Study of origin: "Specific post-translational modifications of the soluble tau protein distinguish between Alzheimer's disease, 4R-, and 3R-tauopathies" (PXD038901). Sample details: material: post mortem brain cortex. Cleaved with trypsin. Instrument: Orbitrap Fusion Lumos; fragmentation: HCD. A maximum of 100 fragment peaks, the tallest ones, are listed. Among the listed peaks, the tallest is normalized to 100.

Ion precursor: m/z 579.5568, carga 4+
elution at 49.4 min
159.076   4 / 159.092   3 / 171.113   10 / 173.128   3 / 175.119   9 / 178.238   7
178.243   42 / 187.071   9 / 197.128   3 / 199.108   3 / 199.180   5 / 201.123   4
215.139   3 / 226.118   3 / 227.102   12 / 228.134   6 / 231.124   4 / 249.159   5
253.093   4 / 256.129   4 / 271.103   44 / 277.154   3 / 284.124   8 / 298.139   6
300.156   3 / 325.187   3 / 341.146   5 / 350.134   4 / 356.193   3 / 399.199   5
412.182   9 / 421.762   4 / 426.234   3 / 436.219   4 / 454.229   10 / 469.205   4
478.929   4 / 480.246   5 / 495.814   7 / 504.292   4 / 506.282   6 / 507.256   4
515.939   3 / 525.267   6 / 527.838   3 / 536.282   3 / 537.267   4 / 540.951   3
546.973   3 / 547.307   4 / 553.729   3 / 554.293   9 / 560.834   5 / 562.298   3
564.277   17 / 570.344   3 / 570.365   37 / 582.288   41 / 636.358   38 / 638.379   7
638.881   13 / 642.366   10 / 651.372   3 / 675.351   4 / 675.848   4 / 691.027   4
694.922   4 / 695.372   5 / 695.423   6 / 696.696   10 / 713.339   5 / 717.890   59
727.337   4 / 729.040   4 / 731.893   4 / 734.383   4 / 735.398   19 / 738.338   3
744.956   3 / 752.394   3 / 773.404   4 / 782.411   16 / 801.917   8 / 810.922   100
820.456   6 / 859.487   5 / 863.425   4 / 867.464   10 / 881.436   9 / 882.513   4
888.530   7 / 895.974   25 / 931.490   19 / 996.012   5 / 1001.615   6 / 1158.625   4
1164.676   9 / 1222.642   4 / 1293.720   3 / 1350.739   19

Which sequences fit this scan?
LGGPEAGLGEYLFERLTLKHD [99%]

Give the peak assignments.
internal GE-CO = 159.076, b(2) = 171.113, internal GE = 187.071, internal LT-H2O = 197.128, internal PE-CO = 199.108, internal LT = 215.139, internal PE = 227.102, b(3) = 228.134, internal YL-CO = 249.159, y(2)-H2O = 253.093, y(2) = 271.103, internal YL = 277.154, internal GPE = 284.124, internal PEA = 298.139, internal LGE = 300.156, b(4) = 325.187, internal GGPE = 341.146, internal GEY = 350.134, y(3) = 399.199, a(5) = 426.234, b(5)-H2O = 436.219, b(5) = 454.229, y(11)(3+) = 478.929, y(8)(2+) = 506.282, b(6)-H2O = 507.256, b(6) = 525.267, y(13)(3+) = 540.951, a(7) = 554.293, b(7)-H2O = 564.277, b(7) = 582.288, y(10)(2+) = 636.358, b(8) = 695.372, y(18)(3+) = 696.696, y(11)(2+) = 717.890, b(9)-H2O = 734.383, b(9) = 752.394, y(12)-H2O(2+) = 773.404, y(12)(2+) = 782.411, y(13)-H2O(2+) = 801.917, y(13)(2+) = 810.922, b(10)-H2O = 863.425, y(14)(2+) = 867.464, b(10) = 881.436, y(7) = 882.513, y(15)(2+) = 895.974, y(16)(2+) = 931.490, y(17)(2+) = 996.012, y(9) = 1158.625

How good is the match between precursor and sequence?
By calculation the m/z is 579.5562, which means an error of +1.0 ppm.